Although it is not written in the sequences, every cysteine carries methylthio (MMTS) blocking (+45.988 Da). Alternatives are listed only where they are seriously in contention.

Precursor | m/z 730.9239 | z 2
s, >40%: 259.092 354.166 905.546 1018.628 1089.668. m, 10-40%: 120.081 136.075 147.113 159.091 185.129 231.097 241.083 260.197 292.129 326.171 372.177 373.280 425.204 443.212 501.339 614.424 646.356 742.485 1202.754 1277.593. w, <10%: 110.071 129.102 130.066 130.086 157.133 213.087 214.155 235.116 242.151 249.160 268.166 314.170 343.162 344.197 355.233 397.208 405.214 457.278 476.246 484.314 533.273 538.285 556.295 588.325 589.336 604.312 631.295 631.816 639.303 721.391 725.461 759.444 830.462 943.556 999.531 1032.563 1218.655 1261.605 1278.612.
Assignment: EELALYQIQLLK
Conf.: confident
Close rivals: n/a
Modifications: none
Monoisotopic mass: 1459.8286 Da
Matched intensity: 75%
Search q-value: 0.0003
Source protein: Bifunctional coenzyme A synthase (Coasy, Q5XIA5)
Residues: 307-318
Observed mass: 1459.833 Da
Order taken from the database: none
Fragment matches: y1-H2O 129.102, y1-NH3 130.086, Imm-Y 136.075, y1 147.113, internal LA-CO 157.133, internal LA 185.129, internal QI-CO 214.155, a2 231.097, b2-H2O 241.083, internal QI 242.151, b2 259.092, y2 260.197, internal YQ 292.129, internal ELA 314.170, b3-H2O 354.166, internal IQL 355.233, b3 372.177, y3 373.280, internal LYQ 405.214, b4-H2O 425.204, b4 443.212, y4-NH3 484.314, y4 501.339, internal YQIQ 533.273, b5-H2O 538.285, b5 556.295, y5 614.424, y6-NH3 725.461, y6 742.485, y7 905.546, y8 1018.628, y9 1089.668, y10 1202.754

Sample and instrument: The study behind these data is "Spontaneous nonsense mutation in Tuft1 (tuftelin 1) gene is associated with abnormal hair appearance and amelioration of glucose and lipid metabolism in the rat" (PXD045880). In terms of species, the sample is from Rattus norvegicus. Recorded for this sample: strain: BXH6 recombinant inbred; material: liver; genotype: wild type. Proteins were digested with trypsin. Instrument and fragmentation method: Orbitrap Exploris 480, HCD.